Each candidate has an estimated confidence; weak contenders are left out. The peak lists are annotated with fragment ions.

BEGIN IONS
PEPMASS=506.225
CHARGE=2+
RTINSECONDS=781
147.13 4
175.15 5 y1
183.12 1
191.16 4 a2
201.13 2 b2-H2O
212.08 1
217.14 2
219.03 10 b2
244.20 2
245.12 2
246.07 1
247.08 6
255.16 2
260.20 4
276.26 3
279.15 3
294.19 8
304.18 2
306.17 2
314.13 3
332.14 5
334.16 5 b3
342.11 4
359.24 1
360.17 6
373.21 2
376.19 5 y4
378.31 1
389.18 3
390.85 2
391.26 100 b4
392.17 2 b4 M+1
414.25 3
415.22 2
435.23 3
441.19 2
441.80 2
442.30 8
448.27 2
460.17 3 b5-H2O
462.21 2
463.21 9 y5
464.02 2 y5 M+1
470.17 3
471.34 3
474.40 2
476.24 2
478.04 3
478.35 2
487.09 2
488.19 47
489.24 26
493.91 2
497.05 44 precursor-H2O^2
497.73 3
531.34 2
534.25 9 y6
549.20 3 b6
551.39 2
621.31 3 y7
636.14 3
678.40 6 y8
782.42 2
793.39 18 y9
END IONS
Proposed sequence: FADGSASGSGR
Certainty: 0.99
Next best: none in contention
Elemental formula: C40H62N14O17
Theoretical neutral mass: 1010.4417 Da
Source protein: RNA helicase (AB1Y20_015762, A0AB34K3W6)
Position in protein: 674-684
Stretches of unproven order: F1-A2, G8-G10

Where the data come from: Origin (species): Prymnesium parvum. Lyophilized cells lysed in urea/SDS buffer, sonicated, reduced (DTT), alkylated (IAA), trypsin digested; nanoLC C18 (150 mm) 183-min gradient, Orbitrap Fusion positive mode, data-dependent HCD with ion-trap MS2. Experimental condition: strain: 12B1; material: lyophilized cell pellet; extract: tryptic peptides (urea/SDS lysate). For digestion, trypsin was used. For these measurements the instrument was Orbitrap Fusion and fragmentation was done by CID. The fragment scans are low resolution (about ±0.5 m/z).